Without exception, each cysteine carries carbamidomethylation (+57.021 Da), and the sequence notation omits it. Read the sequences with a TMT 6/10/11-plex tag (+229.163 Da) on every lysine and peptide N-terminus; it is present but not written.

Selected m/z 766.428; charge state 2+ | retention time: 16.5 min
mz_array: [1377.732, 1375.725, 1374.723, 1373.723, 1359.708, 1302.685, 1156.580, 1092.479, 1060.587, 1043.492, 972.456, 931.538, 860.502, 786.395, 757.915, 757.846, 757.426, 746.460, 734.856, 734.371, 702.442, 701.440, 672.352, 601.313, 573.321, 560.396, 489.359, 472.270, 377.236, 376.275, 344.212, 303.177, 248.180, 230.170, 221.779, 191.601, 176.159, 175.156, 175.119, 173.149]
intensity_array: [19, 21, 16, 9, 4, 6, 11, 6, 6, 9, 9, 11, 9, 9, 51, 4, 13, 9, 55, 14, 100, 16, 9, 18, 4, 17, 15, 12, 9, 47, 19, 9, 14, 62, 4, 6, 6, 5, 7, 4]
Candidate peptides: {"NQEANGEALK": "99%"}
Mods: only the fixed ones | Formula: C59[13C]8H112N16[15N]2O22 | Monoisotopic mass: 1530.8408 Da | Explained intensity: 50% | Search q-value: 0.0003 | Organism: Oceanidesulfovibrio marinus | Precursor neutral mass: 1530.841 Da | Peptide ends: one end was not made by the enzyme | Stretches of unproven order: G6-E7
Fragment assignments: 230.170 -> whole tag, 344.212 -> b1, 376.275 -> y1, 472.270 -> b2, 489.359 -> y2, 560.396 -> y3, 573.321 -> a3, 601.313 -> b3, 672.352 -> b4, 746.460 -> y5, 757.426 -> precursor-18^2, 757.915 -> precursor-17^2, 786.395 -> b5, 860.502 -> y6, 931.538 -> y7, 972.456 -> b7, 1043.492 -> b8, 1060.587 -> y8, 1156.580 -> b9

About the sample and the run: Taxonomy: Oceanidesulfovibrio marinus. The sample: run type: fraction series; strain: CS1; material: cells. Enzymatic digestion was performed using trypsin. Spectra were recorded on Q Exactive Plus using HCD fragmentation.